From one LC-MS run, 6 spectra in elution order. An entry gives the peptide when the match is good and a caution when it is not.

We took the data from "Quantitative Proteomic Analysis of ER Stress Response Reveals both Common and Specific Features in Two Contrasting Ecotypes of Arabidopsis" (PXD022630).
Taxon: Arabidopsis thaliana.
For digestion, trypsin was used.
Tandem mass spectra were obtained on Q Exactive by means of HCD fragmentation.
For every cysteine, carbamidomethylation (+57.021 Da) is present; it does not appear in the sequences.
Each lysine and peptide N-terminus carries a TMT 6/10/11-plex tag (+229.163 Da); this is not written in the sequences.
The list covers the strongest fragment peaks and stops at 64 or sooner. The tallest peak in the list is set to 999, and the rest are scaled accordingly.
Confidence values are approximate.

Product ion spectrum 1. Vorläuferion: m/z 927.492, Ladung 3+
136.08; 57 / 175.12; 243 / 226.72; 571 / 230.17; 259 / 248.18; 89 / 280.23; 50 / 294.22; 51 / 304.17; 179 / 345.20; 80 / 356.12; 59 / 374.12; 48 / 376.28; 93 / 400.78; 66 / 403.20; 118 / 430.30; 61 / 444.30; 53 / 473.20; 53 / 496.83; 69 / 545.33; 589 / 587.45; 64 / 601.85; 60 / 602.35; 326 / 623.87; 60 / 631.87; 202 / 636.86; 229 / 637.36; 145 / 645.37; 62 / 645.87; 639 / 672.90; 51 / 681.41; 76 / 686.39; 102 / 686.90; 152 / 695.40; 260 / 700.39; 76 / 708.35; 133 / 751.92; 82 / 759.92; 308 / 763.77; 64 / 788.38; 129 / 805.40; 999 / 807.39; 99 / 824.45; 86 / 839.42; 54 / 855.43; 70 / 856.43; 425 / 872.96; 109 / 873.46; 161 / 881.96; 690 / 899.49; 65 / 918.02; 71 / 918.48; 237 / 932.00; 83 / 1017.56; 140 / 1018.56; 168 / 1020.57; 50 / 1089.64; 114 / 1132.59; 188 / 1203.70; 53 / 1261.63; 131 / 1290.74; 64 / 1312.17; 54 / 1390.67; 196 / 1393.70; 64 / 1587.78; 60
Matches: {"KVNSSDNSVEEDVIPAGFEER via the M+1 peak": 0.99}
Peak labels:
136.08; 57 "?" / 175.12; 243 "y1" / 226.72; 571 "?" / 230.17; 259 "intact tag" / 248.18; 89 "?" / 280.23; 50 "?" / 294.22; 51 "b1++" / 304.17; 179 "y2" / 345.20; 80 "?" / 356.12; 59 "int. EED-H2O" / 374.12; 48 "int. EED" / 376.28; 93 "?" / 400.78; 66 "b3++" / 403.20; 118 "y7++" / 430.30; 61 "?" / 444.30; 53 "b4++" / 473.20; 53 "int. VEED" / 496.83; 69 "?" / 545.33; 589 "b6++" / 587.45; 64 "b1" / 601.85; 60 "?" / 602.35; 326 "b7++" / 623.87; 60 "?" / 631.87; 202 "?" / 636.86; 229 "b8-H2O++" / 637.36; 145 "b8-NH3++" / 645.37; 62 "?" / 645.87; 639 "b8++" / 672.90; 51 "?" / 681.41; 76 "?" / 686.39; 102 "?" / 686.90; 152 "?" / 695.40; 260 "b9++" / 700.39; 76 "?" / 708.35; 133 "y6" / 751.92; 82 "?" / 759.92; 308 "b10++" / 763.77; 64 "?" / 788.38; 129 "y7-NH3" / 805.40; 999 "y7" / 807.39; 99 "?" / 824.45; 86 "b11++" / 839.42; 54 "?" / 855.43; 70 "?" / 856.43; 425 "?" / 872.96; 109 "b12-H2O++" / 873.46; 161 "b12-NH3++" / 881.96; 690 "b12++" / 899.49; 65 "?" / 918.02; 71 "?" / 918.48; 237 "y8" / 932.00; 83 "?" / 1017.56; 140 "y9" / 1018.56; 168 "y9 M+1" / 1020.57; 50 "?" / 1089.64; 114 "b6" / 1132.59; 188 "y10" / 1203.70; 53 "b7" / 1261.63; 131 "y11" / 1290.74; 64 "b8" / 1312.17; 54 "?" / 1390.67; 196 "y12" / 1393.70; 64 "?" / 1587.78; 60 "?"

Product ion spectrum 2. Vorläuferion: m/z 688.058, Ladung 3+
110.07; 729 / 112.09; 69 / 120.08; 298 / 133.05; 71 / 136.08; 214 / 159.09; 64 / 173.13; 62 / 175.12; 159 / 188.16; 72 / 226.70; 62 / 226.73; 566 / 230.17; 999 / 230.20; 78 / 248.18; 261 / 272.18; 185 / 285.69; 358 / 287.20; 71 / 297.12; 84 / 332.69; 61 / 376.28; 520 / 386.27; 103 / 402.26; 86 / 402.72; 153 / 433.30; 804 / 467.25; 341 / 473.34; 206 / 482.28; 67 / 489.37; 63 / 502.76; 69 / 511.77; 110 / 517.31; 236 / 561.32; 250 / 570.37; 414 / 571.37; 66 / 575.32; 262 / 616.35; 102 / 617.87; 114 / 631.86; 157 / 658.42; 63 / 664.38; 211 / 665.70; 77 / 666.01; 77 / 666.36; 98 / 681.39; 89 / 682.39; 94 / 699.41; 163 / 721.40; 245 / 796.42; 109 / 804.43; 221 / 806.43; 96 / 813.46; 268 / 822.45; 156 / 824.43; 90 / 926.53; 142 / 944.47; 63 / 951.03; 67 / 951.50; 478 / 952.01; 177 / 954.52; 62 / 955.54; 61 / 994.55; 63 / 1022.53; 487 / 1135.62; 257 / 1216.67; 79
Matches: {"GVMFGTEALLNEHGK via the M+1 peak": 0.99}
Peak labels:
110.07; 729 "imm(H)" / 112.09; 69 "?" / 120.08; 298 "imm(F)" / 133.05; 71 "?" / 136.08; 214 "?" / 159.09; 64 "?" / 173.13; 62 "?" / 175.12; 159 "?" / 188.16; 72 "?" / 226.70; 62 "?" / 226.73; 566 "?" / 230.17; 999 "intact tag" / 230.20; 78 "?" / 248.18; 261 "?" / 272.18; 185 "?" / 285.69; 358 "y3++" / 287.20; 71 "b1" / 297.12; 84 "?" / 332.69; 61 "?" / 376.28; 520 "y1" / 386.27; 103 "b2" / 402.26; 86 "?" / 402.72; 153 "?" / 433.30; 804 "y2" / 467.25; 341 "?" / 473.34; 206 "?" / 482.28; 67 "?" / 489.37; 63 "?" / 502.76; 69 "?" / 511.77; 110 "?" / 517.31; 236 "b3" / 561.32; 250 "?" / 570.37; 414 "y3" / 571.37; 66 "y3 M+1" / 575.32; 262 "?" / 616.35; 102 "?" / 617.87; 114 "?" / 631.86; 157 "?" / 658.42; 63 "?" / 664.38; 211 "b4" / 665.70; 77 "?" / 666.01; 77 "?" / 666.36; 98 "?" / 681.39; 89 "y4-H2O" / 682.39; 94 "y4-NH3" / 699.41; 163 "y4" / 721.40; 245 "b5" / 796.42; 109 "?" / 804.43; 221 "?" / 806.43; 96 "?" / 813.46; 268 "y5" / 822.45; 156 "b6" / 824.43; 90 "?" / 926.53; 142 "y6" / 944.47; 63 "?" / 951.03; 67 "?" / 951.50; 478 "b7" / 952.01; 177 "?" / 954.52; 62 "?" / 955.54; 61 "?" / 994.55; 63 "a8" / 1022.53; 487 "b8" / 1135.62; 257 "b9" / 1216.67; 79 "?"

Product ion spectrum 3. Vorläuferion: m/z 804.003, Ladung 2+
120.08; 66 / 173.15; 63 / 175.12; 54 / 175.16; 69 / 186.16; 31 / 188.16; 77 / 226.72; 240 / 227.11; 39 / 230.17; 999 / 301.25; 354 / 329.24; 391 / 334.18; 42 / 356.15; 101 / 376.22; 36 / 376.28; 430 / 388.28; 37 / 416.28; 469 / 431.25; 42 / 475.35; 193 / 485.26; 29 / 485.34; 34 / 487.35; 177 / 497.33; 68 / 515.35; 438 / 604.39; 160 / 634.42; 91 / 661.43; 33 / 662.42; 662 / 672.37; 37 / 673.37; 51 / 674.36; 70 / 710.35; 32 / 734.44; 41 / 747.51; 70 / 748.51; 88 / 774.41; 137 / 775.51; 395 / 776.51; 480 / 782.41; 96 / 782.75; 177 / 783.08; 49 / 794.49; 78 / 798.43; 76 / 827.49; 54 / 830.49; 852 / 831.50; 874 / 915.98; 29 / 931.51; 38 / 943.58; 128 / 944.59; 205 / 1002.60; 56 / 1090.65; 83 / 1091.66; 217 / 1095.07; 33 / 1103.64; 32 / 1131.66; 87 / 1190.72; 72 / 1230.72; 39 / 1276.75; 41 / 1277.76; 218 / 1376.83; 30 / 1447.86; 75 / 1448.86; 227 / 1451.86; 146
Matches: {"VSVFLPEEVK via the M+2 peak": 0.99}
Peak labels:
120.08; 66 "imm(F)" / 173.15; 63 "?" / 175.12; 54 "?" / 175.16; 69 "?" / 186.16; 31 "?" / 188.16; 77 "?" / 226.72; 240 "?" / 227.11; 39 "int. PE" / 230.17; 999 "intact tag" / 301.25; 354 "a1" / 329.24; 391 "b1" / 334.18; 42 "int. SVF" / 356.15; 101 "int. PEE" / 376.22; 36 "?" / 376.28; 430 "y1" / 388.28; 37 "a2" / 416.28; 469 "b2" / 431.25; 42 "?" / 475.35; 193 "y2" / 485.26; 29 "?" / 485.34; 34 "?" / 487.35; 177 "a3" / 497.33; 68 "b3-H2O" / 515.35; 438 "b3" / 604.39; 160 "y3" / 634.42; 91 "a4" / 661.43; 33 "?" / 662.42; 662 "b4" / 672.37; 37 "?" / 673.37; 51 "?" / 674.36; 70 "?" / 710.35; 32 "?" / 734.44; 41 "?" / 747.51; 70 "a5" / 748.51; 88 "a5 M+1" / 774.41; 137 "?" / 775.51; 395 "b5" / 776.51; 480 "b5 M+1" / 782.41; 96 "?" / 782.75; 177 "?" / 783.08; 49 "?" / 794.49; 78 "parent-NH3++" / 798.43; 76 "?" / 827.49; 54 "?" / 830.49; 852 "y5" / 831.50; 874 "y5 M+1" / 915.98; 29 "?" / 931.51; 38 "?" / 943.58; 128 "y6" / 944.59; 205 "y6 M+1" / 1002.60; 56 "?" / 1090.65; 83 "y7" / 1091.66; 217 "y7 M+1" / 1095.07; 33 "?" / 1103.64; 32 "?" / 1131.66; 87 "?" / 1190.72; 72 "?" / 1230.72; 39 "?" / 1276.75; 41 "y9" / 1277.76; 218 "y9 M+1" / 1376.83; 30 "?" / 1447.86; 75 "?" / 1448.86; 227 "?" / 1451.86; 146 "?"

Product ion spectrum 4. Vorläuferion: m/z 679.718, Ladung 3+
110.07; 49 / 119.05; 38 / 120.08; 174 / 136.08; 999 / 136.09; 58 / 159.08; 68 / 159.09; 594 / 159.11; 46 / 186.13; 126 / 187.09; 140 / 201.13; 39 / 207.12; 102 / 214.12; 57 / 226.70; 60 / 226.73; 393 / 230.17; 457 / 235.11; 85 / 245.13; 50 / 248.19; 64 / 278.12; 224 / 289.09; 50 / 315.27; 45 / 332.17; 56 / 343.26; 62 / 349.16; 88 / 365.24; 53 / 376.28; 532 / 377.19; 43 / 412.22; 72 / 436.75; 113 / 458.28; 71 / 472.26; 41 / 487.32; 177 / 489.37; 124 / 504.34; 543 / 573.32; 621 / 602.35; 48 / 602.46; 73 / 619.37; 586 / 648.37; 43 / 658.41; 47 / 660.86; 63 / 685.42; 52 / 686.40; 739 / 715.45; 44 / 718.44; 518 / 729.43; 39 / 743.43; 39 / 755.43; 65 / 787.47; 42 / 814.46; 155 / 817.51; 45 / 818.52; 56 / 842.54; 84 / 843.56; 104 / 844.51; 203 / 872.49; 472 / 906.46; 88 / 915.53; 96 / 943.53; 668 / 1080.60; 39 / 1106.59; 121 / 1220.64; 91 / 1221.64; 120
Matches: {"LN(deam)DLWAYNVVDQK": 0.99}
Peak labels:
110.07; 49 "?" / 119.05; 38 "?" / 120.08; 174 "?" / 136.08; 999 "imm(Y)" / 136.09; 58 "?" / 159.08; 68 "?" / 159.09; 594 "imm(W)" / 159.11; 46 "?" / 186.13; 126 "int. NV-CO" / 187.09; 140 "?" / 201.13; 39 "?" / 207.12; 102 "int. AY-CO" / 214.12; 57 "int. NV" / 226.70; 60 "?" / 226.73; 393 "?" / 230.17; 457 "intact tag" / 235.11; 85 "int. AY" / 245.13; 50 "?" / 248.19; 64 "?" / 278.12; 224 "int. YN" / 289.09; 50 "?" / 315.27; 45 "a1" / 332.17; 56 "?" / 343.26; 62 "b1" / 349.16; 88 "int. AYN" / 365.24; 53 "?" / 376.28; 532 "y1" / 377.19; 43 "int. YNV" / 412.22; 72 "?" / 436.75; 113 "?" / 458.28; 71 "b2" / 472.26; 41 "?" / 487.32; 177 "y2-NH3" / 489.37; 124 "?" / 504.34; 543 "y2" / 573.32; 621 "b3" / 602.35; 48 "y3-NH3" / 602.46; 73 "?" / 619.37; 586 "y3" / 648.37; 43 "?" / 658.41; 47 "a4" / 660.86; 63 "?" / 685.42; 52 "?" / 686.40; 739 "b4" / 715.45; 44 "?" / 718.44; 518 "y4" / 729.43; 39 "?" / 743.43; 39 "?" / 755.43; 65 "?" / 787.47; 42 "?" / 814.46; 155 "?" / 817.51; 45 "y5" / 818.52; 56 "?" / 842.54; 84 "?" / 843.56; 104 "?" / 844.51; 203 "?" / 872.49; 472 "b5" / 906.46; 88 "?" / 915.53; 96 "a6" / 943.53; 668 "b6" / 1080.60; 39 "?" / 1106.59; 121 "b7" / 1220.64; 91 "b8" / 1221.64; 120 "b8 M+1"

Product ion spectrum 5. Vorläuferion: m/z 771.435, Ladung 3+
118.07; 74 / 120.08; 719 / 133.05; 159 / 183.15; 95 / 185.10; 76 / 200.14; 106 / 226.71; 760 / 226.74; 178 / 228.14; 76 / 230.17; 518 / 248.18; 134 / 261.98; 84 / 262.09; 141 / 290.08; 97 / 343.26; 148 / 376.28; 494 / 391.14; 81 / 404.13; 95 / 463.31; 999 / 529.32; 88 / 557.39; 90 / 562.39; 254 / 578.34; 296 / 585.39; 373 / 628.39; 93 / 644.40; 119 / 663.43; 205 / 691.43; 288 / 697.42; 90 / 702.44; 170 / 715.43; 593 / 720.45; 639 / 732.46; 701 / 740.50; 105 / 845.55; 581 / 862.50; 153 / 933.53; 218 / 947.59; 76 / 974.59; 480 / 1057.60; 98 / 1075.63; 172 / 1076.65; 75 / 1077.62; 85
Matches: {"LLEFIETCENLGTVSK via the M+1 peak": 0.80, "LLEFIETCEN(deam)LGTVSK": 0.15}
A deamidated peptide is hard to tell from a heavier isotope of the unmodified one.
Peak labels, assuming the first:
118.07; 74 "?" / 120.08; 719 "imm(F)" / 133.05; 159 "imm(C(cam))" / 183.15; 95 "?" / 185.10; 76 "?" / 200.14; 106 "int. NL-CO" / 226.71; 760 "?" / 226.74; 178 "?" / 228.14; 76 "int. NL" / 230.17; 518 "intact tag" / 248.18; 134 "?" / 261.98; 84 "?" / 262.09; 141 "int. TC" / 290.08; 97 "int. CE" / 343.26; 148 "b1" / 376.28; 494 "y1" / 391.14; 81 "?" / 404.13; 95 "int. CEN" / 463.31; 999 "y2" / 529.32; 88 "?" / 557.39; 90 "a3" / 562.39; 254 "y3" / 578.34; 296 "?" / 585.39; 373 "b3" / 628.39; 93 "?" / 644.40; 119 "?" / 663.43; 205 "y4" / 691.43; 288 "?" / 697.42; 90 "?" / 702.44; 170 "y5-H2O" / 715.43; 593 "?" / 720.45; 639 "y5" / 732.46; 701 "b4" / 740.50; 105 "?" / 845.55; 581 "b5" / 862.50; 153 "?" / 933.53; 218 "?" / 947.59; 76 "y7" / 974.59; 480 "b6" / 1057.60; 98 "b7-H2O" / 1075.63; 172 "b7" / 1076.65; 75 "y8" / 1077.62; 85 "?"

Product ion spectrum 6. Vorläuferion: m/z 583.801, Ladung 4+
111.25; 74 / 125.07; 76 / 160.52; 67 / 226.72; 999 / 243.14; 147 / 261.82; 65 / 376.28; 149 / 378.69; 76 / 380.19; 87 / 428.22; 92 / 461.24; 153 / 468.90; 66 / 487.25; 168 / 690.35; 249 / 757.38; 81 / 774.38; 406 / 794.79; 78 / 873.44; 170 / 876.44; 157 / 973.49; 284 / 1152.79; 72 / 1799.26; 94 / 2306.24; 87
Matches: {"ACPTDVLEMIPWD(-h2o)GCK": 0.40, "another sequence or form": 0.60}
Peak labels:
111.25; 74 "?" / 125.07; 76 "?" / 160.52; 67 "?" / 226.72; 999 "?" / 243.14; 147 "int. LE" / 261.82; 65 "?" / 376.28; 149 "y1" / 378.69; 76 "?" / 380.19; 87 "?" / 428.22; 92 "?" / 461.24; 153 "b2" / 468.90; 66 "?" / 487.25; 168 "y6++" / 690.35; 249 "y4" / 757.38; 81 "?" / 774.38; 406 "b5" / 794.79; 78 "?" / 873.44; 170 "b6" / 876.44; 157 "y5" / 973.49; 284 "y6" / 1152.79; 72 "?" / 1799.26; 94 "?" / 2306.24; 87 "?"